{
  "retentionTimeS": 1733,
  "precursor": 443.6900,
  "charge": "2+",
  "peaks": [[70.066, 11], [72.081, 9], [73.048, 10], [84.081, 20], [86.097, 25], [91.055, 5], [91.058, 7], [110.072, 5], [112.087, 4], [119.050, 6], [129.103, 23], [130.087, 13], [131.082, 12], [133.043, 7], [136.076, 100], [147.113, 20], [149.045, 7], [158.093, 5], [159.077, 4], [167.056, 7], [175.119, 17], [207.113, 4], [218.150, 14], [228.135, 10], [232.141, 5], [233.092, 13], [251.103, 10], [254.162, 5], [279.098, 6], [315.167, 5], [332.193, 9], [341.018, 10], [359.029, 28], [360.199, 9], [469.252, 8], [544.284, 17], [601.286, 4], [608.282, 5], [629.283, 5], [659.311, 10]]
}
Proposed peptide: YDTM(+15.99)QGR
Match confidence: 0.99
Modifications: oxidation on M4; Molecular formula: C35H55N11O14S; Precursor neutral mass: 885.365 Da
Peak annotations: immonium R-NH3 112.087 | immonium Y 136.076 | y1-NH3 158.093 | y1 175.119 | y2 232.141 | a2 251.103 | b2 279.098 | y3 360.199 | y5-CH4SO 544.284 | y5 608.282 | y6-CH4SO 659.311

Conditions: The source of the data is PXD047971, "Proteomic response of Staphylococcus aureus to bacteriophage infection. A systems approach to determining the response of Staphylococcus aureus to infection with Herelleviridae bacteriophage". This one is from Staphylococcus aureus. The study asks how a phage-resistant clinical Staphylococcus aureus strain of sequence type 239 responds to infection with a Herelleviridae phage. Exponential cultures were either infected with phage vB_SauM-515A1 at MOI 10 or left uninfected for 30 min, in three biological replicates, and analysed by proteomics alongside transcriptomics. Sample conditions: strain: SA191REV (sequence type 239); material: cells; medium: LB. Protein cleavage by trypsin. Acquisition instrument: Q Exactive HF.